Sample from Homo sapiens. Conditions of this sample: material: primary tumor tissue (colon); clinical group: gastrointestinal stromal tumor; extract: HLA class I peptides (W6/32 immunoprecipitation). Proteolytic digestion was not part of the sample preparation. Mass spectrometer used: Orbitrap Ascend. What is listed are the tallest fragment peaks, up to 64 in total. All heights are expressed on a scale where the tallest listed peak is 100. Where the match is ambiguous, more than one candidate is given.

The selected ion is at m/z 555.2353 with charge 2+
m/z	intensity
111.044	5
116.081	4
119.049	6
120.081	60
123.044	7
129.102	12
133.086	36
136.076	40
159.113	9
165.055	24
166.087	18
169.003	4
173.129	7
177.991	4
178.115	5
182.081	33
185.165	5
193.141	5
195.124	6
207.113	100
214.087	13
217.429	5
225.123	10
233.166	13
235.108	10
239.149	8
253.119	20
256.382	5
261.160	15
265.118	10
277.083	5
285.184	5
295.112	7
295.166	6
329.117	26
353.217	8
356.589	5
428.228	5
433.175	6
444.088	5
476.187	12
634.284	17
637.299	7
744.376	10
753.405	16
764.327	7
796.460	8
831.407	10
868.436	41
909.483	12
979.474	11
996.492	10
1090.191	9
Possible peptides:
  SFEGNVFM(ox)Y, 99%
Mods: oxidation on M8; Formula: C51H68N10O16S; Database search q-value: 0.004; Species: Homo sapiens; Neutral mass: 1108.456 Da
Ion assignments: 120.081 [imm F], 136.076 [imm Y], 182.081 [y(1)], 207.113 [a(2)], 235.108 [b(2)], 265.118 [y(2)-CH4SO], 295.112 [int FM(ox)], 329.117 [y(2)], 476.187 [y(3)], 634.284 [b(6)], 764.327 [b(7)-NH3]